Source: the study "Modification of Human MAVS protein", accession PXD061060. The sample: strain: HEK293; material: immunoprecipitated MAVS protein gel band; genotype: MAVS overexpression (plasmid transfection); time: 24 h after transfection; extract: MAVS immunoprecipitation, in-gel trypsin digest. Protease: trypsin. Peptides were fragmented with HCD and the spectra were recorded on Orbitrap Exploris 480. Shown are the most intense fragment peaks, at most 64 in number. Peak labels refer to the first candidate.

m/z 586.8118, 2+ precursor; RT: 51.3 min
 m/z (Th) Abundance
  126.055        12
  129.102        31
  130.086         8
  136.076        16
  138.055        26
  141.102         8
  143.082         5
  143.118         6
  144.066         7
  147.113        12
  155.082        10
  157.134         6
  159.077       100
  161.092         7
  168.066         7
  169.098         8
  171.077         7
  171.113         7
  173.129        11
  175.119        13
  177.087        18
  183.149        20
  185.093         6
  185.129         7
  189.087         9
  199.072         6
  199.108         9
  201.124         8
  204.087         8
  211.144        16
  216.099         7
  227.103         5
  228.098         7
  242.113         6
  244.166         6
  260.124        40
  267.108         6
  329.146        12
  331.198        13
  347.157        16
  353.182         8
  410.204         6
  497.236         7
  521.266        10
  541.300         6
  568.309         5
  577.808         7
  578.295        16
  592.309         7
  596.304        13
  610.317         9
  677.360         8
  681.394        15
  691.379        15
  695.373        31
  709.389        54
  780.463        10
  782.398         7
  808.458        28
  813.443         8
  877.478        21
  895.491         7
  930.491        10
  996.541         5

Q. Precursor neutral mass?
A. Take the m/z, subtract 1.00728, multiply what remains by 2, and you get 1171.609 Da.

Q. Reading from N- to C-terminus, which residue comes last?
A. Threonine, symbol T.

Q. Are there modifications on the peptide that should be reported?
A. No modifications to list.

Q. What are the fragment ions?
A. 177.087 [y2], 211.144 [b2], 610.317 [b7], 709.389 [b8], 808.458 [b9], 895.491 [b10], 996.541 [b11], 159.077 [y2-18], 260.124 [y3-18], 347.157 [y4-18], 592.309 [b7-18], 691.379 [b8-18], 877.478 [b10-18], 183.149 [a2], 681.394 [a8], 780.463 [a9], 577.808 [precursor-18(2+)], 578.295 [precursor-17(2+)], 155.082 [internal-PG], 161.092 [internal-ST-28], 171.077 [internal-ST-18], 171.113 [internal-PT-28], 189.087 [internal-ST], 199.108 [internal-PT], 353.182 [internal-PGPT], 410.204 [internal-PGPTG], 497.236 [internal-PGPTGS], 541.300 [internal-PTGSVV]

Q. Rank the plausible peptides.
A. LPGPTGSVVSTGT, 99%

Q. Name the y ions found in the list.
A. y2.